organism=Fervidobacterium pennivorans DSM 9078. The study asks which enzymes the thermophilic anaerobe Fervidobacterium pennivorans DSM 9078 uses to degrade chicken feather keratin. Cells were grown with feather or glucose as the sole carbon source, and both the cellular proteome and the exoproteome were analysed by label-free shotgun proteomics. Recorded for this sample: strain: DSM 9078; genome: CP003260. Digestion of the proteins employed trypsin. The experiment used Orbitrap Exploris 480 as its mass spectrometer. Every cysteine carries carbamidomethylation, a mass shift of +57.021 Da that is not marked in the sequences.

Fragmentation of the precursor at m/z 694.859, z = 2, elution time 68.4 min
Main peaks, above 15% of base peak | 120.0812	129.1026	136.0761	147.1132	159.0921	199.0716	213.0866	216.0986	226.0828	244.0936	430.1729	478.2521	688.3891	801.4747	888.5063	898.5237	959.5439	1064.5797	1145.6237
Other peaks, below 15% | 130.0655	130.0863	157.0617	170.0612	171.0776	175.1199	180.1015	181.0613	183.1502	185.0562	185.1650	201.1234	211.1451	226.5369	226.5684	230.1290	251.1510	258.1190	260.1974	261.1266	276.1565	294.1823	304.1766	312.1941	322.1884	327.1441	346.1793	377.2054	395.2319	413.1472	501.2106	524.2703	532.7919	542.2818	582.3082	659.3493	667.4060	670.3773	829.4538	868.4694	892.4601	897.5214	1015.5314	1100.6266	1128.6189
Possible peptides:
- NEWASLPLTTEK (secure, 99%)
Mods: none
Molecular formula: C62H97N15O21
Bonds covered: 9 of 11
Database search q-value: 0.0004
Neutral mass: 1387.703 Da
Fragment annotation:
129.1026	y1-18
130.0863	y1-17
147.1132	y1
159.0921	imm(W)
183.1502	internal LP-28
201.1234	internal SL
211.1451	internal LP
216.0986	a2
226.0828	b2-18
244.0936	b2
276.1565	y2
294.1823	internal PLT-18
312.1941	internal PLT
377.2054	y3
413.1472	b3-17
430.1729	b3
478.2521	y4
501.2106	b4
542.2818	internal PLTTE
670.3773	y6-18
688.3891	y6
801.4747	y7
888.5063	y8
959.5439	y9
1145.6237	y10